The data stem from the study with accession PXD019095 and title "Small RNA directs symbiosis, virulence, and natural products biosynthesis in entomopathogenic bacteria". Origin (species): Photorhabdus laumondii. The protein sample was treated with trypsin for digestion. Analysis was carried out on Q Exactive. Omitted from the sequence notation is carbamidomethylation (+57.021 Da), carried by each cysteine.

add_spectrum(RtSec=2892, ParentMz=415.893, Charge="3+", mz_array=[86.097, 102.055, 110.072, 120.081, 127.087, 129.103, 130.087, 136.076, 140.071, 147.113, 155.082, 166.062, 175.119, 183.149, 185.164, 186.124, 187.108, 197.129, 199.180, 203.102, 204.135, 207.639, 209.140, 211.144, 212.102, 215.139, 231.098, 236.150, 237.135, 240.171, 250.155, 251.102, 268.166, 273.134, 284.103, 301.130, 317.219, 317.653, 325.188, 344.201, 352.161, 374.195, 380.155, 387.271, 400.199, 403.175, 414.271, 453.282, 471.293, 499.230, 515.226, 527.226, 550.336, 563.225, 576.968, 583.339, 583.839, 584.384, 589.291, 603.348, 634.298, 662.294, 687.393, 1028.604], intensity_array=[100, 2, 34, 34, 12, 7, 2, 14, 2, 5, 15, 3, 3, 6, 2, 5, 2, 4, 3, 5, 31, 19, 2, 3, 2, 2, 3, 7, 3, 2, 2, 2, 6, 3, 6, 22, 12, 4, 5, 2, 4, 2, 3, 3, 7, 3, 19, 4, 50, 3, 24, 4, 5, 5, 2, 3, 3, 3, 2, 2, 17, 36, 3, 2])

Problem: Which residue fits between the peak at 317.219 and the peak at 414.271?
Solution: Delta = 97.052; match: proline (P) (residue mass 97.053).

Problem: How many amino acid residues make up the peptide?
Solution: The peptide is 11 residues long.

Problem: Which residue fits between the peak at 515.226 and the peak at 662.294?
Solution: The spacing comes out at 147.068. That corresponds to phenylalanine (F), residue mass 147.068.

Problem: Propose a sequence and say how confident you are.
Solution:
  YHVDFLGPLGK 0.99

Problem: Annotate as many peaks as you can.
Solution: {"immonium L/I": 86.097, "immonium H": 110.072, "immonium F": 120.081, "int(GP-CO)": 127.087, "y1-H2O": 129.103, "y1-NH3": 130.087, "immonium Y": 136.076, "y1": 147.113, "int(GP)": 155.082, "int(PL-CO)": 183.149, "y2-H2O": 186.124, "y2-NH3": 187.108, "y2": 204.135, "y4 2+": 207.639, "int(HV-CO)": 209.140, "int(PL)": 211.144, "y5 2+": 236.150, "int(HV)": 237.135, "int(LGP)": 268.166, "a2": 273.134, "b2": 301.130, "y3": 317.219, "int(GPLG)": 325.188, "int(HVD)": 352.161, "b3": 400.199, "y4": 414.271, "y5": 471.293, "int(HVDF)": 499.230, "b4": 515.226, "a5": 634.298, "b5": 662.294}